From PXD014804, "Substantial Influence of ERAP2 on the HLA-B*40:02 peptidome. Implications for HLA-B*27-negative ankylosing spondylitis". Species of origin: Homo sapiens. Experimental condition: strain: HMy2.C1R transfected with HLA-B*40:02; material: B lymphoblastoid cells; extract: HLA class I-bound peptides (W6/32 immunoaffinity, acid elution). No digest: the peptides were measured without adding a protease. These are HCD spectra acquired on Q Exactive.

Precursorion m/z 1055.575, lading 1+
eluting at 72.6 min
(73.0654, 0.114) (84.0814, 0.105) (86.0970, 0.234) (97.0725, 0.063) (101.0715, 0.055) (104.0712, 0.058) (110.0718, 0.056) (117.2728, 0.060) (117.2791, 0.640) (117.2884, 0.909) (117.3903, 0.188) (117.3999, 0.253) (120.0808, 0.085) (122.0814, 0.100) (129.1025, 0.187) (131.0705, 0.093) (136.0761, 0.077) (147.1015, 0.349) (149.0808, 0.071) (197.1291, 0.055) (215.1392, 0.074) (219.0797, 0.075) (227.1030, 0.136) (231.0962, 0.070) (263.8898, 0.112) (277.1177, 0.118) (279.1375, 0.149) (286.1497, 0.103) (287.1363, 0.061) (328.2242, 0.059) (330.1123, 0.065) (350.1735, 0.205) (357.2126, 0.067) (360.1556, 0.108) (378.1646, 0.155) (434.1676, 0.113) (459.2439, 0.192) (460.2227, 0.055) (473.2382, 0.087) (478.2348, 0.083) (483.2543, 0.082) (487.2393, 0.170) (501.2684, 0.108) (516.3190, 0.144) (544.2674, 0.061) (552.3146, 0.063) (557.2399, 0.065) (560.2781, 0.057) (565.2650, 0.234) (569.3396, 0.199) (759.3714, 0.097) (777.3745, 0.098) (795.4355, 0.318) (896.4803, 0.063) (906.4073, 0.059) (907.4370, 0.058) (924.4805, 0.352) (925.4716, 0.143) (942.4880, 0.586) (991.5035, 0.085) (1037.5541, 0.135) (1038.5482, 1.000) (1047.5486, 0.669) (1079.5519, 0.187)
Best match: LADLRPEEI
Certainty: toss-up
Other possibilities: RELGLPEEL [toss-up]
The evidence is split between these peptides.
Measured neutral mass: 1054.568 Da
Peak labels, taking the likeliest candidate: 487.2393 is y4 | 942.4880 is y8 | 569.3396 is b5 | 795.4355 is b7 | 924.4805 is b8 | 552.3146 is b5-NH3 | 896.4803 is a8 | 1037.5541 is prec-H2O | 1038.5482 is prec-NH3 | 86.0970 is imm. L/I